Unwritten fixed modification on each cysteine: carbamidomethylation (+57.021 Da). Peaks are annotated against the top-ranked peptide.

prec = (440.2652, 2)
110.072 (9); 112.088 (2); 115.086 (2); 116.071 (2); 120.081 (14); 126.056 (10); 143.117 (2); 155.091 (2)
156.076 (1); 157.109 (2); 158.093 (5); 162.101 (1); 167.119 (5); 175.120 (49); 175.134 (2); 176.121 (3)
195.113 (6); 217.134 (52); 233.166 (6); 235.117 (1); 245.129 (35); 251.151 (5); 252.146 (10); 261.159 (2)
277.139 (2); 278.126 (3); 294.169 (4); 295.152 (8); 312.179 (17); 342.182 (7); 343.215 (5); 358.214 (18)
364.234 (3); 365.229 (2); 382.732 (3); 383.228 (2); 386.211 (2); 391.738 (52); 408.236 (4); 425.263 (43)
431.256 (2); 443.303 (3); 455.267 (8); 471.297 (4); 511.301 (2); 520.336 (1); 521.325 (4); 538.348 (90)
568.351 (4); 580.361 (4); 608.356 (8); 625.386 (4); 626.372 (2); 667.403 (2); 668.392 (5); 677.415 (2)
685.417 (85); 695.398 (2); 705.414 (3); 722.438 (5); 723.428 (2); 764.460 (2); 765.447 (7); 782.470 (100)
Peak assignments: [(110.07, "imm(H)"), (112.09, "imm(R-NH3)"), (120.08, "imm(F)"), (157.11, "y1-H2O"), (158.09, "y1-NH3"), (167.12, "a2"), (175.12, "y1"), (176.12, "y1 isotope"), (195.11, "b2"), (217.13, "int(PF-CO)"), (233.17, "int(FL-CO)"), (245.13, "int(PF)"), (251.15, "int(LH)"), (261.16, "int(FL)"), (294.17, "y2-H2O"), (295.15, "y2-NH3"), (312.18, "y2"), (342.18, "b3"), (343.22, "y5 2+"), (358.21, "int(PFL)"), (364.23, "int(LLH)"), (383.23, "y6-NH3 2+"), (391.74, "y6 2+"), (408.24, "y3-NH3"), (425.26, "y3"), (431.26, "precursor-H2O 2+"), (455.27, "b4"), (471.30, "int(PFLL)"), (511.30, "int(FLLH)"), (520.34, "y4-H2O"), (521.33, "y4-NH3"), (538.35, "y4"), (568.35, "b5"), (608.36, "int(PFLLH)"), (668.39, "y5-NH3"), (677.42, "a6"), (685.42, "y5"), (705.41, "b6"), (765.45, "y6-NH3"), (782.47, "y6")]
Proposed peptides:
#1 PPFLLHR: almost certain, 99%
Elemental formula: C43H66N12O8
Monoisotopic mass: 878.5127 Da
Mass error: +3.6 ppm
Backbone bonds with an ion: 6 of 6
Source protein: Putative hydrolase DDAH2 (DDAH2, O95865)
Residues: 231-237
Protein's organism: Homo sapiens
Neutral mass: 878.516 Da
Residues whose order the peaks leave open: none

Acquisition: Taxonomy: Homo sapiens. Fragmentation = HCD.